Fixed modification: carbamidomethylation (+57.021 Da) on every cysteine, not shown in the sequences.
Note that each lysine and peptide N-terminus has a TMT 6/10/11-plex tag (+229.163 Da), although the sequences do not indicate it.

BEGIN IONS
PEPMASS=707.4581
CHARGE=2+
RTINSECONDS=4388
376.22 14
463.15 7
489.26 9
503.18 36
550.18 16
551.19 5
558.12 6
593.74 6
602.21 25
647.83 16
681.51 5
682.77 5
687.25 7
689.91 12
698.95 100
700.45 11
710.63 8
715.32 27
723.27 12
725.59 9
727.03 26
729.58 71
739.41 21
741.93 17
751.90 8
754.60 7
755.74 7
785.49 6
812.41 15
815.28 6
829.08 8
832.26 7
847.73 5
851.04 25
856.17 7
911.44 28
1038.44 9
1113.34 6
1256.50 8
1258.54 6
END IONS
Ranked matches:
1. ASDVLPILK [near certain, 99%]
Molecular formula: C60[13C]8H118N12[15N]2O17 | Calculated mass: 1412.9008 Da | Precursor error: +0.6 ppm | Backbone bonds with an ion: 5 of 8 | Source protein: Kalirin (Kalrn, A2CG49) | Position in protein: 14-22 | Protein's organism: Mus musculus
Interpreted peaks:
y1	376.22
y2	489.26
b3	503.18
b4	602.21
a5	687.25
b5	715.32
b6 or y5	812.41
y6	911.44
b8	1038.44

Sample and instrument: The biological material was derived from Mus musculus. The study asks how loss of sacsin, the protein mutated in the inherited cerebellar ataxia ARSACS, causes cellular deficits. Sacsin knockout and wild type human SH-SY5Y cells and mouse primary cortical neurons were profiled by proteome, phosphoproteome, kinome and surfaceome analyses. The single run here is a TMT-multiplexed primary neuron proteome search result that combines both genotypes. Enzyme: trypsin. For these spectra the fragmentation method was CID. MS2 resolution: low (0.5 m/z tolerance).